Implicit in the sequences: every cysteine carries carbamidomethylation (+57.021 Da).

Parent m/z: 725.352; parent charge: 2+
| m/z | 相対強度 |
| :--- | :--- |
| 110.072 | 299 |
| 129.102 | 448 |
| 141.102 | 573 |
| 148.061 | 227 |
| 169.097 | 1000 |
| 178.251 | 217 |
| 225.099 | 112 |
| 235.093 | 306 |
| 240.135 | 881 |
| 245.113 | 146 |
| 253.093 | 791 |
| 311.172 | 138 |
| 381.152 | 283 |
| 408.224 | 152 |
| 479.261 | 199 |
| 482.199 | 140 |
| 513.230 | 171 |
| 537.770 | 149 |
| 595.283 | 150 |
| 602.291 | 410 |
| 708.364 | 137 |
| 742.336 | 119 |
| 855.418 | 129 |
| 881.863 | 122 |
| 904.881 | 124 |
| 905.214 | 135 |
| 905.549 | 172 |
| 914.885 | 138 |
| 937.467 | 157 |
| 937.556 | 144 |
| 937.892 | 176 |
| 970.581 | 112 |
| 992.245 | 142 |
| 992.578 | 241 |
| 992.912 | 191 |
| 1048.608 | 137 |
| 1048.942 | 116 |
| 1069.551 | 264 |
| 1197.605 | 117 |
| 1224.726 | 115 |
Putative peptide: DHQTLLSAAHEVE
Estimated confidence: confident, 99%
Alternatives: none
PTMs: none; Elemental formula: C61H96N18O23; Calculated monoisotopic mass: 1448.6896 Da; Explained intensity: 37%; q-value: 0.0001; Protein: Ribosome biogenesis protein NOP53 (NOP53, Q9NZM5); Species: Homo sapiens; Precursor neutral mass: 1448.689 Da
Peaks accounted for:
  148.061 y1 +E
  513.230 y4 +HEV
  742.336 y7 +SAA
  855.418 y8 +L
  1069.551 y10 +TL
  1197.605 y11 +Q
  253.093 b2 +DH
  381.152 b3 +Q
  482.199 b4 +T
  595.283 b5 +L
  708.364 b6 +L
  937.467 b9 +SAA
  537.770 b10^2 +H
  602.291 b11^2 +E
  225.099 a2
  110.072 imm H

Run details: The sample under study is from Homo sapiens. Experimental condition: material: cell lysate affinity pull-down; extract: anti-HA pull-down. Digestion was done with Glu-C. Acquired on Orbitrap Fusion Lumos with HCD.